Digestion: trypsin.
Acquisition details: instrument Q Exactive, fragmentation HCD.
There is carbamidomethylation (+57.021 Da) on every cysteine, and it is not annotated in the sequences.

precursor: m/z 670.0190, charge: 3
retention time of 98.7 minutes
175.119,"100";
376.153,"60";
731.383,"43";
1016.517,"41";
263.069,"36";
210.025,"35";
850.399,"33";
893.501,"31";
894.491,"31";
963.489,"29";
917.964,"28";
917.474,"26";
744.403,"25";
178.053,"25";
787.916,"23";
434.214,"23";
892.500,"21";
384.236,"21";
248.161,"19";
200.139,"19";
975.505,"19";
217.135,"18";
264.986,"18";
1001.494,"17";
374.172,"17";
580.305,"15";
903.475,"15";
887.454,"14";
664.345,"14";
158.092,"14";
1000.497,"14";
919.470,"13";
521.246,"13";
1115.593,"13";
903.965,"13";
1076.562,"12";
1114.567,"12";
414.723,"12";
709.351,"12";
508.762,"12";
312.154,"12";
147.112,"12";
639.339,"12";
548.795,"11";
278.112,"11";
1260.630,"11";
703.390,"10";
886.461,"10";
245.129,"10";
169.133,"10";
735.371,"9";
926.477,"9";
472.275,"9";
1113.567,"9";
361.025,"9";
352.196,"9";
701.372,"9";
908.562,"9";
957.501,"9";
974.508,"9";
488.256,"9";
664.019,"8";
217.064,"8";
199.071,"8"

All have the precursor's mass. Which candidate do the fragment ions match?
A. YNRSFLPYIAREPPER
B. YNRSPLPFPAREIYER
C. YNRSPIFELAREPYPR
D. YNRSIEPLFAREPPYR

B fits best.

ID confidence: 99%
Ion assignments:
158.092	y1-NH3
175.119	y1
278.112	b2
414.723	b7++
434.214	b3
488.256	b8++
508.762	y8-NH3++
521.246	b4
580.305	y4
639.339	y10++
664.019	precursor-H2O+++
664.345	precursor-NH3+++
703.390	a6
709.351	y5
731.383	b6
744.403	y12++
787.916	y13++
917.474	b15++
919.470	y7-NH3
957.501	b8-H2O
975.505	b8
1016.517	y8-NH3
1260.630	y10-NH3
Further peaks fit a co-eluting peptide: NLRPGYGQNLPEFIMKK, 3+, precursor 669.03. Ions: y1 147.112, b3 384.236, b6 701.372, y7 892.500, b9 1000.497